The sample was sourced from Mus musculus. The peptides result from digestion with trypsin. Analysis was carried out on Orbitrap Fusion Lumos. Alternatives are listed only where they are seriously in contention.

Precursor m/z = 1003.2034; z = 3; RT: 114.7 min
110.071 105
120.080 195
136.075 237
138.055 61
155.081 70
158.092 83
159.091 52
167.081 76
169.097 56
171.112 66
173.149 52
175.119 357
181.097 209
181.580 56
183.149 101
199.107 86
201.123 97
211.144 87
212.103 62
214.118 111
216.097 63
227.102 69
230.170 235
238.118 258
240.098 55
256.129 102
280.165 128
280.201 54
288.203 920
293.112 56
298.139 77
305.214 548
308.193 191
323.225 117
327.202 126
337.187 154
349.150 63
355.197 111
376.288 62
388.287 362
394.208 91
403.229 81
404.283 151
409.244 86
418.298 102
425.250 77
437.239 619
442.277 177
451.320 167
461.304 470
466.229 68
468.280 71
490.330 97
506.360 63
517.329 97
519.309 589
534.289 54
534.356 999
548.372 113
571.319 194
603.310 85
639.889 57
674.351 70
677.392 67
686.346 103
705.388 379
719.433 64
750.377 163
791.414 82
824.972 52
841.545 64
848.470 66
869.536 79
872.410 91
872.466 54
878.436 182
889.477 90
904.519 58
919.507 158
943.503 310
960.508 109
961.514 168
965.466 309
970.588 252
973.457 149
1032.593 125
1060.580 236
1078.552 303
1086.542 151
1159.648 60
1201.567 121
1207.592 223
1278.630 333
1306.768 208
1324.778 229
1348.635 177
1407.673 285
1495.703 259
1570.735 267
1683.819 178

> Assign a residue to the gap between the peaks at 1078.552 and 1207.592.
The two peaks differ by 129.040; this matches glutamate (E), residue mass 129.043.

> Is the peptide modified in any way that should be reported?
Yes, as follows: a TMTpro tag on K2.

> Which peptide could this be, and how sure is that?
TK[TMTpro]PPLEPGTVLYEAELSQFAEDIR
ID confidence: 0.99
Next best: none in contention

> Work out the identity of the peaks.
534.356 is b2+; 288.203 is y2+; 437.239 is int(PPLE); 305.214 is intact tag; 175.119 is y1+; 1278.630 is y11+; 965.466 is y8+; 1078.552 is y9+; 1407.673 is y12+; 1570.735 is y13+; 238.118 is int(PGT-H2O); 970.588 is b6+; 136.075 is immonium Y; 1324.778 is b10+; 1207.592 is y10+; 1306.768 is b10-H2O+; 120.080 is immonium F; 878.436 is y7+; 1683.819 is y14+; 750.377 is y6+; 355.197 is int(PGTV); 256.129 is int(PGT); 517.329 is b2-NH3+; 603.310 is y5+; 158.092 is y1-NH3+; 403.229 is y3+; 468.280 is int(PGTVL); 719.433 is b11++; 841.545 is b5+; 506.360 is a2+; 534.289 is int(PPLEP)

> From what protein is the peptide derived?
Protein Niban 1 (Niban1, Q3UW53), residues 61 to 84.

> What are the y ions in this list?
y1, y2, y3, y5, y6, y7, y8, y9, y10, y11, y12, y13 and y14.